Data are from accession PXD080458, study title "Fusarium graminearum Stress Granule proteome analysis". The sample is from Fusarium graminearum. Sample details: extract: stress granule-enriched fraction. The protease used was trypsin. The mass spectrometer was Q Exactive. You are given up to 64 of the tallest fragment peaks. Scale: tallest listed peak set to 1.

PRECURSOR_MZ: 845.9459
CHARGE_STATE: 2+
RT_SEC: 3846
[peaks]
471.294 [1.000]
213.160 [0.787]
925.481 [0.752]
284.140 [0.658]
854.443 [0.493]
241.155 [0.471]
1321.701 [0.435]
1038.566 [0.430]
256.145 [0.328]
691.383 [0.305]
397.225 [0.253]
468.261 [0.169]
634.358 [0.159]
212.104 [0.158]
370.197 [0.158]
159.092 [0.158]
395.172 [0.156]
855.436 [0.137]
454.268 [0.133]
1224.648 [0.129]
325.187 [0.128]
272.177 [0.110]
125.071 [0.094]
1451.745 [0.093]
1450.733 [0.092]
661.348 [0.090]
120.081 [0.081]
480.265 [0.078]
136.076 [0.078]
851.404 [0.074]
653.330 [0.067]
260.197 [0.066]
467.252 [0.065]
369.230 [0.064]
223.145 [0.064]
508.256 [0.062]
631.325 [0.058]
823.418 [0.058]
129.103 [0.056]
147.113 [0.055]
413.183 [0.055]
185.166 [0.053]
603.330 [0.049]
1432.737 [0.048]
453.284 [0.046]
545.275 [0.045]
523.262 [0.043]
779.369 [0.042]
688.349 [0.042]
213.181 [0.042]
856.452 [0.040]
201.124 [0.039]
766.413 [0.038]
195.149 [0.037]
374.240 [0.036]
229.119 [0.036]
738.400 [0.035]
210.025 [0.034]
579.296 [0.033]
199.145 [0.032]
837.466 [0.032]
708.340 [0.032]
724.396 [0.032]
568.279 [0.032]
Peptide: [+42.0106]-VVEPWIAYGYPNLK
Confidence in the match: 0.80
Precursor neutral mass: 1689.877 Da
Identified fragments: 471.294 y4; 213.160 a2; 925.481 y8; 284.140 internal-PW; 854.443 y7; 241.155 b2; 1321.701 y11; 1038.566 y9; 256.145 internal-PW-CO; 691.383 y6; 397.225 internal-PWI; 468.261 internal-PWIA; 634.358 y5; 212.104 internal-PN; 370.197 b3; 159.092 immonium W; 395.172 internal-EPW-H2O; 454.268 y4-NH3; 1224.648 y10; 325.187 internal-PNL; 1451.745 y12 13C; 1450.733 y12; 661.348 y11++; 136.076 immonium Y; 653.330 b5; 260.197 y2; 467.252 b4; 223.145 b2-H2O; 631.325 internal-PWIAY; 129.103 y1-H2O; 147.113 y1; 413.183 internal-EPW; 1432.737 y12-H2O; 453.284 y4-H2O; 688.349 internal-PWIAYG; 201.124 internal-VE-CO; 766.413 b6; 374.240 y3; 229.119 internal-VE